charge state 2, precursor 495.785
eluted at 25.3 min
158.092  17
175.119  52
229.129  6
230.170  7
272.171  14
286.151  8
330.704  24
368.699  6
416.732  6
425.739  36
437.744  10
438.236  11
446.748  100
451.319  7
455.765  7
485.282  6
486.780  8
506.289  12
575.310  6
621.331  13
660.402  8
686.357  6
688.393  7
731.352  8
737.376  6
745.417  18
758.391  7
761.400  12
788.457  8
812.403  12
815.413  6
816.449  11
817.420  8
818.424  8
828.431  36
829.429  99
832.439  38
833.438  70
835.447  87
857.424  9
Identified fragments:
175.119: y1
485.282: y5
506.289: b2
575.310: b3
688.393: b4
745.417: b5
816.449: b6
158.092: y1-NH3
229.129: y2-NH3
286.151: y3-NH3
660.402: a4
788.457: a6
486.780: precursor-H2O 2+
Peptide call: (tmtpro)-SNS(-h2o)IGAR (highly likely, 90%)
Modified residues: a TMTpro tag on the N-terminus and dehydration on S3; Elemental formula: C35[13C]7H72N12[15N]2O13; Matched intensity: 21%; Bonds covered: 5 of 6; Species: Homo sapiens; Measured neutral mass: 989.555 Da; Order not shown by the fragments: S1-N2

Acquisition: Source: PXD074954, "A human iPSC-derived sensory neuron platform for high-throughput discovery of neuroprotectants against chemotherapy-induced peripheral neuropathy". The analysed material came from Homo sapiens. Experimental condition: run type: fraction series; extract: Fe-NTA phosphopeptide enrichment; fraction: 9. Digestion of the proteins employed trypsin. For these measurements the instrument was Orbitrap Ascend and fragmentation was done by HCD.